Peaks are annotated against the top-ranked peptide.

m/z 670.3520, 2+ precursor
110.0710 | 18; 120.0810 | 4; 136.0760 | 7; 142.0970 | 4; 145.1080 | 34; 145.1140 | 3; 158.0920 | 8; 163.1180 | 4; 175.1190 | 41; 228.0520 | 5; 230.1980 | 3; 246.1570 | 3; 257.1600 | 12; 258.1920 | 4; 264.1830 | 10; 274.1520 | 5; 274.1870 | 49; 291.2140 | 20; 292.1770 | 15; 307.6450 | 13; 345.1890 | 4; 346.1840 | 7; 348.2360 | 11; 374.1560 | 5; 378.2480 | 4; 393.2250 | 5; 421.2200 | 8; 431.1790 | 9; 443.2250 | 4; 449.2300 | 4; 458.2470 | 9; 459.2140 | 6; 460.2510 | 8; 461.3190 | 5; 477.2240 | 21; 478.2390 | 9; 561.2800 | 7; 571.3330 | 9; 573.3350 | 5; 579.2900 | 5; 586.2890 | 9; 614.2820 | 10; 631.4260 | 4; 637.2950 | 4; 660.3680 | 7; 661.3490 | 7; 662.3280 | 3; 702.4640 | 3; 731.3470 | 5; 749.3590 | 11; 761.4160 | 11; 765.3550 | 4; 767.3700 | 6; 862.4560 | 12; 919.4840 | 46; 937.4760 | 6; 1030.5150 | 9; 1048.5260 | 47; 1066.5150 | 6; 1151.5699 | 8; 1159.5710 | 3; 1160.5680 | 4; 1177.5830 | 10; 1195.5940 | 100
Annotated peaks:
imm(F)	120.0810
cleaved tag	145.1080
y1-17	158.0920
y1	175.1190
y2-17	257.1600
a1	264.1830
y2	274.1870
b1	292.1770
a2	393.2250
b2	421.2200
y4-17	443.2250
y4	460.2510
b3	478.2390
b4-18	561.2800
y5	573.3350
b4	579.2900
y6	660.3680
precursor-18^2+	661.3490
b5-18	662.3280
b6-18	749.3590
y7	761.4160
b6	767.3700
y8	862.4560
y9	919.4840
b8	937.4760
y10-18	1030.5150
y10	1048.5260
b9	1066.5150
Likeliest peptide: [+144.1021]-FEGTTSLGEVR
Reliability: confident
Mods: an iTRAQ 4-plex tag on the N-terminus
Chemical formula: C55[13C]3H94N15[15N]O20
Error: -0.5 ppm
Backbone bonds with an ion: 10 of 10
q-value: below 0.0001
Organism: Mus musculus
Observed mass: 1338.689 Da

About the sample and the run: The sample under study is from Mus musculus. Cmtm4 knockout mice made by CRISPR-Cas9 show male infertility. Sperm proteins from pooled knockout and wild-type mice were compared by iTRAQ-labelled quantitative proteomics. Sample details: material: sperm; itraq mix: Cmtm4 knockout and wild type. Peptides were generated by digestion with trypsin. The measurements were made on Q Exactive.